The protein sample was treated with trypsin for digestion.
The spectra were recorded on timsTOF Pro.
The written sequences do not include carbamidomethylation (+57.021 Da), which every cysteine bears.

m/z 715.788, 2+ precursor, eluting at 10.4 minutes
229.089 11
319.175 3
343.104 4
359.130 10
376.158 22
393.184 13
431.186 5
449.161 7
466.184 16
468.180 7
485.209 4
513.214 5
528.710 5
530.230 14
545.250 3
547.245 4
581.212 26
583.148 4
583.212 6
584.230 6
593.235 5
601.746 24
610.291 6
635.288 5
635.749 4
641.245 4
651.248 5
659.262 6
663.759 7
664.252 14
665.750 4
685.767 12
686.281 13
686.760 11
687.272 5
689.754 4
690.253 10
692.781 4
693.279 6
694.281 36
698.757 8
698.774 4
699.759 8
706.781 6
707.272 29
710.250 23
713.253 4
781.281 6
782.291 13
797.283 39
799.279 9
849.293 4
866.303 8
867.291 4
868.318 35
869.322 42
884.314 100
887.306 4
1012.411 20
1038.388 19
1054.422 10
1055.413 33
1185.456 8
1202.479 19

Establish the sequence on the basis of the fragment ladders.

A precursor at m/z 715.788 with charge 2+ means a neutral mass of 1429.561 Da.

y series, C-terminal residue first, counted from water plus a proton (19.018):
y(n) 466.184: +447.166 = a gap, not read here
y(n) 581.212: +115.028 = D
y(n) 710.250: +129.038 = E
y(n) 797.283: +87.033 = S
y(n) 884.314: +87.031 = S
y(n) 1055.413: +171.099 = K(+43.01)
y(n) 1202.479: +147.066 = F
Mass difference, last y ion to MH+: 228.09 = a gap that may be M + P, or N + N (this step gives no order)

Reading the b ions from the N-terminus, with a proton (1.007) as the start:
b2 229.089: +228.082 = a gap that may be M + P, or N + N (this step gives no order)
b3 376.158: +147.069 = F

That gives <gap 228.082>FK[Carbamyl]SSED<gap 447.166>; these steps do not settle the rest.

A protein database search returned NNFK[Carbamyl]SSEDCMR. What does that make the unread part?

The gap of 228.082 is NN, calculated 228.086.
The gap of 447.166 is C[Carbamidomethyl]MR, calculated 447.172.
Its calculated mass is 1429.571 Da, and the precursor gives 1429.561.

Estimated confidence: 0.90
Ions assigned:
229.089,b2
319.175,int. FK[Carbamyl]
359.130,b3-NH3
376.158,b3
449.161,y3-NH3
466.184,y3
530.230,b4-NH3
581.212,y4
593.235,y9-NH3++
601.746,y9++
706.781,parent-H2O++
707.272,parent-NH3++
710.250,y5
797.283,y6
866.303,y7-H2O
867.291,y7-NH3
884.314,y7
1038.388,y8-NH3
1055.413,y8
1185.456,y9-NH3
1202.479,y9